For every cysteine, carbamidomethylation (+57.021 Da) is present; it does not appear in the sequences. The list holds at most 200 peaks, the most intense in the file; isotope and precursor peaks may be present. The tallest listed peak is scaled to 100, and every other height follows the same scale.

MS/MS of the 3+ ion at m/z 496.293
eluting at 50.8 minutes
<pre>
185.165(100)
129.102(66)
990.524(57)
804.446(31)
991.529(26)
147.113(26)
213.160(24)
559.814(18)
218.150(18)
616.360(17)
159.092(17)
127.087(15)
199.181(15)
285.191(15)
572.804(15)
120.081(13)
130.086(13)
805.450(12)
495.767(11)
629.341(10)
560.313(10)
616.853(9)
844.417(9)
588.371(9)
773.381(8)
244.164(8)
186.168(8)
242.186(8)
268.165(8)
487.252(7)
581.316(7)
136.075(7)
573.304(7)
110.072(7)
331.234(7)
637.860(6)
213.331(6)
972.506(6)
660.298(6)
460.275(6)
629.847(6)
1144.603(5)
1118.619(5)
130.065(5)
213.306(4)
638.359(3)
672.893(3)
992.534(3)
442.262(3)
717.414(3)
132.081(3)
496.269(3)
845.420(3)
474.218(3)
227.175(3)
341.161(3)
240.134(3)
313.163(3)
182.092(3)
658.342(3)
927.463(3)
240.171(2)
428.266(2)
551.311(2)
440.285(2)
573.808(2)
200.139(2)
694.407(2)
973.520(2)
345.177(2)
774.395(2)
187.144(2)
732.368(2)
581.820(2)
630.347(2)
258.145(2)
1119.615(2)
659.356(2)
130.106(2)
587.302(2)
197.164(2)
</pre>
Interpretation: VIIK(+43.01)WSEKEIAK
Assignment confidence: medium
Alternative assignments: none
Precursor neutral mass: 1485.857 Da
Fragment matches: a2 = 185.165; y1-18 = 129.102; y8 = 990.524; y7 = 804.446; y8+i = 991.529; y1 = 147.113; b2 = 213.160; y2 = 218.150; immonium W = 159.092; internal II-28 = 199.181; internal IK(+43.01) = 285.191; y9-17^2 = 572.804; y1-17 = 130.086; y7+i = 805.450; y10-17^2 = 629.341; y5 = 588.371; a2+i = 186.168; y8-17^2 = 487.252; y9^2 = 581.316; y9-17^2+i = 573.304; y3 = 331.234; y10^2 = 637.860; y8-18 = 972.506; y4 = 460.275; y10-17^2+i = 629.847; y9-17 = 1144.603; y10^2+i = 638.359; y8+2i = 992.534; y4-18 = 442.262; y6 = 717.414; internal SEKE = 474.218; internal II = 227.175; internal EK-18 = 240.134; b4-18^2 = 240.171; y9-17^2+2i = 573.808; y2-18 = 200.139; y11^2 = 694.407; internal SEK = 345.177; y9^2+i = 581.820; y10-17^2+2i = 630.347; internal EK = 258.145; y1-18+i = 130.106

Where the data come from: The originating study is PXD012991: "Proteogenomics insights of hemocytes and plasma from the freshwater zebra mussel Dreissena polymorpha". The material is from Dreissena polymorpha. Enzymatic digestion was performed using trypsin. Analysis was carried out on Q Exactive.